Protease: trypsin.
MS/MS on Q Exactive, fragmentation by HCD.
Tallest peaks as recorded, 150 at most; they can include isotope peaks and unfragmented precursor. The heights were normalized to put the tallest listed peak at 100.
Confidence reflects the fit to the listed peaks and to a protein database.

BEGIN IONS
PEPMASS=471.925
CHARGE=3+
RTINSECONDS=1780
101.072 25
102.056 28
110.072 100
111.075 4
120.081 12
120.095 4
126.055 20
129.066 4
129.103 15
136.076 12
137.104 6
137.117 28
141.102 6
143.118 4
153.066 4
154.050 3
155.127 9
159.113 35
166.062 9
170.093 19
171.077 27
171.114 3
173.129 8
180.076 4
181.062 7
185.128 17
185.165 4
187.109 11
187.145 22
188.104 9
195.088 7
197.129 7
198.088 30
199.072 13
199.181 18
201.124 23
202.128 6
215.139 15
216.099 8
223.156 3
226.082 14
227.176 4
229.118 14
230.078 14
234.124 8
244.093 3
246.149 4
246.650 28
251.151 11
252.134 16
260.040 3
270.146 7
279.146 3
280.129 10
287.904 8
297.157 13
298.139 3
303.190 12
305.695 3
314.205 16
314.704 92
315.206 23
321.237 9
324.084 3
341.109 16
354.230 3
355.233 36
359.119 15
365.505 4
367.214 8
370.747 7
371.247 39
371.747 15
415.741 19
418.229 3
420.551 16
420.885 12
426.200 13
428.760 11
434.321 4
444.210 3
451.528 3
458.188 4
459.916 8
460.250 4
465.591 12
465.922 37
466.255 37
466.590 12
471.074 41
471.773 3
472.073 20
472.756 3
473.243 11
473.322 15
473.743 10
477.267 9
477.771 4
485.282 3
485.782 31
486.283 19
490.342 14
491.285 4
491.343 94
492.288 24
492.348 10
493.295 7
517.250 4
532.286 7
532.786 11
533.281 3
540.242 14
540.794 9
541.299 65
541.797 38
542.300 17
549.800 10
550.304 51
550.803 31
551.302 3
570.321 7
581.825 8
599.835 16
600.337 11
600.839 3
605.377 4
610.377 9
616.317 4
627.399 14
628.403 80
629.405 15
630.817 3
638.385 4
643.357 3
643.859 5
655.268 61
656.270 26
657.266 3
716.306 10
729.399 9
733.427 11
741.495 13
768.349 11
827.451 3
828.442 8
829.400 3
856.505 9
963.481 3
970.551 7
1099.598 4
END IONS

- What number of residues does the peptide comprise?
  A total of 12 residues.

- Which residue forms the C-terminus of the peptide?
  Lysine, i.e. K.

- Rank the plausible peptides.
  QSVENDIHGLR[+10.0083]K[+8.0142] (firm)

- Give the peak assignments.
  101.072 a1, 102.056 imm(E), 110.072 imm(H), 111.075 imm(H) isotope, 137.117 y1-H2O, 143.118 int. GL-CO, 155.127 y1, 159.113 int. SV-CO, 171.114 int. GL, 187.109 int. SV, 188.104 a2, 195.088 int. HG, 198.088 b2-H2O, 199.072 b2-NH3, 201.124 int. VE-CO, 202.128 int. VE-CO isotope, 216.099 b2, 223.156 int. IH-CO, 226.082 int. EN-H2O, 229.118 int. VE, 230.078 int. ND, 244.093 int. EN, 251.151 int. IH, 297.157 b3-H2O, 298.139 b3-NH3, 314.704 y5(2+), 315.206 y5(2+) isotope, 321.237 y2, 341.109 int. END-H2O, 359.119 int. END, 371.247 y6(2+), 371.747 y6(2+) isotope, 426.200 b4-H2O, 428.760 y7(2+), 434.321 y3, 444.210 b4, 458.188 int. VEND, 465.922 prec-H2O(3+), 466.255 prec-H2O(3+) isotope, 466.590 prec-H2O(3+) 2nd isotope, 477.267 y8-NH3(2+), 477.771 y8-NH3(2+) isotope, 485.782 y8(2+), 486.283 y8(2+) isotope, 491.343 y4, 492.348 y4 isotope, 540.242 b5-H2O, 541.299 y9-H2O(2+), 541.797 y9-H2O(2+) isotope, 542.300 y9-H2O(2+) 2nd isotope, 550.304 y9(2+), 550.803 y9(2+) isotope, 551.302 y9(2+) 2nd isotope, 599.835 y10(2+), 600.337 y10(2+) isotope, 600.839 y10(2+) 2nd isotope, 628.403 y5, 629.405 y5 isotope, 643.357 y11(2+), 643.859 y11(2+) isotope, 655.268 b6-H2O, 656.270 b6-H2O isotope, 768.349 b7-H2O, 856.505 y7, 970.551 y8, 1099.598 y9

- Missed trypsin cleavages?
  None present.